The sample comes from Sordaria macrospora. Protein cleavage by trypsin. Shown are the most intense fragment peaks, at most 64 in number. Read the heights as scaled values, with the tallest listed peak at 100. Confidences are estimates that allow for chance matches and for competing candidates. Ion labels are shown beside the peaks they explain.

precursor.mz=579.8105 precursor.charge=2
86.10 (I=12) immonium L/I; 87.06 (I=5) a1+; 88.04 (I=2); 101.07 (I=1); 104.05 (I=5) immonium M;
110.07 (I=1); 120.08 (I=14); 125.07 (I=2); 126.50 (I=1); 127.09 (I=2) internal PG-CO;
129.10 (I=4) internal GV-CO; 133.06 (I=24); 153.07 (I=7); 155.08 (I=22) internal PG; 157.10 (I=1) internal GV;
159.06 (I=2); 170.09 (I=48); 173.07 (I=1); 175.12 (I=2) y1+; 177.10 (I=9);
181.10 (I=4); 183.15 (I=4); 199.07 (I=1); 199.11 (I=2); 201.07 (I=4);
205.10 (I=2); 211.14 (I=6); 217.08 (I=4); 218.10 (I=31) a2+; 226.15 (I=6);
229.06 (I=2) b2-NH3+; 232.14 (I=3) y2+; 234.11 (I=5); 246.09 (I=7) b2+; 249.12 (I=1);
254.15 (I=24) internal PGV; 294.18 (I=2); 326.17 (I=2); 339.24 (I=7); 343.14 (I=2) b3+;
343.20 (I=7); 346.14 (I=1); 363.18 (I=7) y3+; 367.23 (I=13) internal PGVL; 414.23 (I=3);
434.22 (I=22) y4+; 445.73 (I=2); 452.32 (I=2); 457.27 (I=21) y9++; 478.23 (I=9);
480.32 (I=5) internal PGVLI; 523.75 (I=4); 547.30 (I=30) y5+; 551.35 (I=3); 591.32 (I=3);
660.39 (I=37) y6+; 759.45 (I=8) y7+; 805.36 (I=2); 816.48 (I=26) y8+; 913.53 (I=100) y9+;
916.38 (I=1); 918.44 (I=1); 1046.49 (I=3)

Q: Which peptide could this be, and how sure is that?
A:
#1 NMPGVLIAMGR (confident)

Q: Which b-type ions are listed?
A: b2 and b3.

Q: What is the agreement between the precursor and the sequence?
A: Expected m/z 579.8097; deviation +1.3 ppm.

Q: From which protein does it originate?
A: dihydroxy-acid dehydratase (SMACR_02748, A0A8S9A2C2), residues 162 to 172 (not unique: other genes encoding it, 1).